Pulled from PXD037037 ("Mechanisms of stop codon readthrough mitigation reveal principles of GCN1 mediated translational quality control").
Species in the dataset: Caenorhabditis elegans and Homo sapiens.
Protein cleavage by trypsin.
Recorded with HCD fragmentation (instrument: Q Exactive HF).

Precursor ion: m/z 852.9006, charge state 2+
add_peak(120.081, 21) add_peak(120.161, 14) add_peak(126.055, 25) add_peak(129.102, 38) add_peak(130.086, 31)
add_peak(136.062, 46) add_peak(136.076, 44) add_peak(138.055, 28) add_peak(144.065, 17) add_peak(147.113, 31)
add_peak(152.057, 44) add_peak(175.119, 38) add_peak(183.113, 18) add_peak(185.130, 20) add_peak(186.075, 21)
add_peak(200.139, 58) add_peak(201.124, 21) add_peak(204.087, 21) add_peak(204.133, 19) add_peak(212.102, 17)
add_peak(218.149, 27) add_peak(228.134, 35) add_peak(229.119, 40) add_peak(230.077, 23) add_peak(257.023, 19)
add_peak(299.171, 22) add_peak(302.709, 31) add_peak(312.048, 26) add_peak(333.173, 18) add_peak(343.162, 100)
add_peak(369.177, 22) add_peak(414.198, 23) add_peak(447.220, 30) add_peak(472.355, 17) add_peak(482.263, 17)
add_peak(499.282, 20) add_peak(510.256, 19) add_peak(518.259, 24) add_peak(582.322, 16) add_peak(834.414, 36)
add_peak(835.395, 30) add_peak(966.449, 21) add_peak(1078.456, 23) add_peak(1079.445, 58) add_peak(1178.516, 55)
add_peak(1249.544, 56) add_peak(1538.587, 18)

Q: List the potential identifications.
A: LDNLAVDTTN(deam)EANDAK
Match confidence: 90%

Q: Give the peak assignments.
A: 343.162 [b3], 200.139 [y2-H2O], 1079.445 [y10], 1249.544 [y12], 1178.516 [y11], 229.119 [b2], 129.102 [y1-H2O], 147.113 [y1], 130.086 [y1-NH3], 447.220 [y4], 218.149 [y2], 518.259 [y5], 414.198 [int(DNLA)], 299.171 [int(NLA)], 201.124 [a2], 510.256 [b5-NH3], 333.173 [y3]

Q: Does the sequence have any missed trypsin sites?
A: None present.

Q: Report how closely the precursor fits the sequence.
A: The error is +1.0 ppm, given a calculated m/z of 852.8998.